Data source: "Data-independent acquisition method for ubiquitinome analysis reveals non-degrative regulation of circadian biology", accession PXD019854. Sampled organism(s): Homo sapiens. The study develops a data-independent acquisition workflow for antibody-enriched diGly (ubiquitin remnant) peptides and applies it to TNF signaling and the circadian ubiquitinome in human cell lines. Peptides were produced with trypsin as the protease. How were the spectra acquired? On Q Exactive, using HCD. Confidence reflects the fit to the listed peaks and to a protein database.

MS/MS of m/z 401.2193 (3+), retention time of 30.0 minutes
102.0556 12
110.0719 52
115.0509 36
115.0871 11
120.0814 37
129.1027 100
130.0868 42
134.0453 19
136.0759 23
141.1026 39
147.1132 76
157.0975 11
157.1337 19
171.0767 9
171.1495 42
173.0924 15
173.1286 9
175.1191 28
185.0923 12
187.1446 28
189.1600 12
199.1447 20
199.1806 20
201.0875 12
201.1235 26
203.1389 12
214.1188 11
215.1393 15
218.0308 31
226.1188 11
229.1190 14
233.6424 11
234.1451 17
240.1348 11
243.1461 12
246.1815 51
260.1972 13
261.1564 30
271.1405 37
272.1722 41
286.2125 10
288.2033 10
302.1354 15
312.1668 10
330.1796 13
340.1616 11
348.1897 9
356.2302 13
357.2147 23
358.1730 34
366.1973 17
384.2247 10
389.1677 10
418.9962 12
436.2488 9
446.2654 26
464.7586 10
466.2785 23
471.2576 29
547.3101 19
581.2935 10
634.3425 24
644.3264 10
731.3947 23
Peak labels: 147.1132 = y1 | 246.1815 = y2 | 446.2654 = y4 | 547.3101 = y5 | 634.3425 = y6 | 731.3947 = y7 | 366.1973 = y7^2 | 358.1730 = b2 | 471.2576 = b3 | 129.1027 = y1-H2O | 130.0868 = y1-NH3 | 357.2147 = y3-H2O | 340.1616 = b2-H2O | 171.0767 = b2-NH3^2 | 330.1796 = a2 | 302.1354 = internal-TAE | 389.1677 = internal-STAE | 102.0556 = immonium E
Putative peptide: DK(+114.04)LPSTAEVK
Chance of being right: 0.99
Mods: a diglycine remnant of ubiquitin on K2
Molecular formula: C51H88N14O19
Theoretical neutral mass: 1200.6350 Da
Precursor mass error: +0.9 ppm
Precursor neutral mass: 1200.636 Da
Order taken from the database: D1-K2, A7-E8